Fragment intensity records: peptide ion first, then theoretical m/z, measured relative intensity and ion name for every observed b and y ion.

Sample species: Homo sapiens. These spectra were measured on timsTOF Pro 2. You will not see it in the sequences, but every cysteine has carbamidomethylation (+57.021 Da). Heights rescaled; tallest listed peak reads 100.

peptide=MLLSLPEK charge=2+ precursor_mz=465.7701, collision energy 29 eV
-----
mz: 276.155, int: 77 [y2]
mz: 373.208, int: 100 [y3]
mz: 445.248, int: 54 [b4]
mz: 486.292, int: 29 [y4]
mz: 573.324, int: 83 [y5]
mz: 686.408, int: 84 [y6]
mz: 799.492, int: 36 [y7]
-----

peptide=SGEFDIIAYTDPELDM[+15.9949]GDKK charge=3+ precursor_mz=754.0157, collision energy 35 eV
-----
mz: 421.172, int: 36 [b4]
mz: 524.753, int: 76 [y9(2+)]
mz: 536.199, int: 40 [b5]
mz: 594.292, int: 13 [y5]
mz: 649.283, int: 42 [b6]
mz: 714.322, int: 17 [y12(2+)]
mz: 749.840, int: 36 [y13(2+)]
mz: 762.367, int: 57 [b7]
mz: 806.382, int: 100 [y14(2+)]
mz: 833.404, int: 40 [b8]
mz: 862.924, int: 24 [y15(2+)]
mz: 920.438, int: 61 [y16(2+)]
mz: 951.445, int: 53 [y8]
mz: 993.972, int: 49 [y17(2+)]
mz: 1048.498, int: 40 [y9]
mz: 1087.004, int: 61 [y19(2+)]
-----

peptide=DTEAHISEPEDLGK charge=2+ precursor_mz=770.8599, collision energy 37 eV
-----
mz: 432.245, int: 41 [y4]
mz: 554.221, int: 32 [b5]
mz: 658.341, int: 32 [y6]
mz: 667.305, int: 42 [b6]
mz: 754.337, int: 38 [b7]
mz: 787.383, int: 35 [y7]
mz: 874.415, int: 36 [y8]
mz: 883.379, int: 18 [b8]
mz: 987.499, int: 100 [y9]
mz: 1224.501, int: 14 [b11]
-----